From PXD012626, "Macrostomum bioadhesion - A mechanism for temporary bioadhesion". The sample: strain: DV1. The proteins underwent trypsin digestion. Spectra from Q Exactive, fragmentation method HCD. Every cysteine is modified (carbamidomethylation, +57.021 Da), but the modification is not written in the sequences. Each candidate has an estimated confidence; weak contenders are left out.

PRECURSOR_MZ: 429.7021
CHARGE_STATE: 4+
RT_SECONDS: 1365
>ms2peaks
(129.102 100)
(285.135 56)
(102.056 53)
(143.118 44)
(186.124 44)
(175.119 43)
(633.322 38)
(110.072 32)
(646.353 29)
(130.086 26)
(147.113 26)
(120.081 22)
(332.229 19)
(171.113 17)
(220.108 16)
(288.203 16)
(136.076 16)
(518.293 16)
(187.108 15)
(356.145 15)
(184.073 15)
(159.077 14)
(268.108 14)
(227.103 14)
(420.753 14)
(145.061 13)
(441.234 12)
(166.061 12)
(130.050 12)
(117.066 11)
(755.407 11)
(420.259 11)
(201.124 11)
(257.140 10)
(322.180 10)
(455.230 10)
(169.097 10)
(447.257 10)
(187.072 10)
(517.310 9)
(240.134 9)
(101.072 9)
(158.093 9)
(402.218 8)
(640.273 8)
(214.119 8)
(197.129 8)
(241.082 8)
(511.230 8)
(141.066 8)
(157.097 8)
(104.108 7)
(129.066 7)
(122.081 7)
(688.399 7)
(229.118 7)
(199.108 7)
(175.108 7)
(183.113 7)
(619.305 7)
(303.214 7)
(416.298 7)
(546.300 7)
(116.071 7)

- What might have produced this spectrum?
  FHPEEEGSGLDADGKK [secure]

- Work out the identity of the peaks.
  147.11 y1; 332.23 y3; 447.26 y4; 518.29 y5; 633.32 y6; 402.22 y8(2+); 285.14 b2; 511.23 b4; 640.27 b5; 129.10 y1-18; 130.09 y1-17; 257.14 a2; 356.15 internal-PEE; 102.06 imm E; 110.07 imm H; 120.08 imm F

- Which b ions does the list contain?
  b2, b4 and b5.

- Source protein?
  Phosphoglycerate kinase (BOX15_Mlig006091g1, A0A267EWT1), residues 122 to 137 (other genes whose proteins hold it: 4).

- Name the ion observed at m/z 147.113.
  m/z 147.113 corresponds to y1, i.e. the last residue (K), charge 1+.